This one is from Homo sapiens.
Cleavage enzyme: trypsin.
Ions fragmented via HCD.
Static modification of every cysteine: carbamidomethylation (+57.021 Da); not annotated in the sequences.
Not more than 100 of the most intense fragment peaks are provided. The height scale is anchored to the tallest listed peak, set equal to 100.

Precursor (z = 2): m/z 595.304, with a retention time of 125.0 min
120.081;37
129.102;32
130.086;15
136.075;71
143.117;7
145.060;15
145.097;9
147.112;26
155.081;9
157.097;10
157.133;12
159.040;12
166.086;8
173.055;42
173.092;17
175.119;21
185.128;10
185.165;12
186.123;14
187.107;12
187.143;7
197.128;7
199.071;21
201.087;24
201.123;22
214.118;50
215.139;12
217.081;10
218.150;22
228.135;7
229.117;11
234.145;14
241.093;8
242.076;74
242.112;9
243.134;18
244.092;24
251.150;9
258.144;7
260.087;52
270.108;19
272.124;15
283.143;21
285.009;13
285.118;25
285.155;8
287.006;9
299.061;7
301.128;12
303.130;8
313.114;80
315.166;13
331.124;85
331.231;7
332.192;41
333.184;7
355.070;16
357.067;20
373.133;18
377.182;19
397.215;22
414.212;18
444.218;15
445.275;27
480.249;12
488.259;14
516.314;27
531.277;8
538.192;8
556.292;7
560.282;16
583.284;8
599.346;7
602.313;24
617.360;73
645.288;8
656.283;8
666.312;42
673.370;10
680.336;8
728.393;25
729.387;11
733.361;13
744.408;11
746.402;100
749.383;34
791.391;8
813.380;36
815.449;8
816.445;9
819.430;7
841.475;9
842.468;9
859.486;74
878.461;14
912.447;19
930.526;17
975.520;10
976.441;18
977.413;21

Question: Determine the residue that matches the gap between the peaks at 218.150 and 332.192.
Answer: The distance between the peaks is 114.042, which fits the residue mass of asparagine (N), 114.043.

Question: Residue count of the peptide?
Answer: Number of residues: 11.

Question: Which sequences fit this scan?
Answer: [+43.0058]-DTALETALNAK
Est. probability: 0.99
Other contenders: none close

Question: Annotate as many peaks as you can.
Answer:
* 147.112 = y1
* 218.150 = y2
* 332.192 = y3
* 445.275 = y4
* 516.314 = y5
* 617.360 = y6
* 746.402 = y7
* 859.486 = y8
* 930.526 = y9
* 159.040 = b1
* 260.087 = b2
* 331.124 = b3
* 129.102 = y1-H2O
* 130.086 = y1-NH3
* 201.123 = y2-NH3
* 315.166 = y3-NH3
* 599.346 = y6-H2O
* 728.393 = y7-H2O
* 841.475 = y8-H2O
* 242.076 = b2-H2O
* 313.114 = b3-H2O
* 656.283 = b6-H2O
* 303.130 = a3
* 145.097 = TA-CO internal
* 155.081 = TA-H2O internal
* 157.133 = AL-CO internal
* 173.092 = TA internal
* 185.128 = AL internal
* 215.139 = LE-CO internal
* 228.135 = LN internal
* 243.134 = LE internal

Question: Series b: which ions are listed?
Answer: b1, b2 and b3.

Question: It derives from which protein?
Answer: SWI/SNF-related matrix-associated actin-dependent regulator of chromatin subfamily A member 4 (SMARCA4, P51532), residues 427 to 437.

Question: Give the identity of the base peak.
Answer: m/z 746.402 is labelled y7, which refers to the last 7 residues (ETALNAK), charge 1+.

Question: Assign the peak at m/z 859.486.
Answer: That's y8 at m/z 859.486, in other words the last 8 residues (LETALNAK), charge 1+.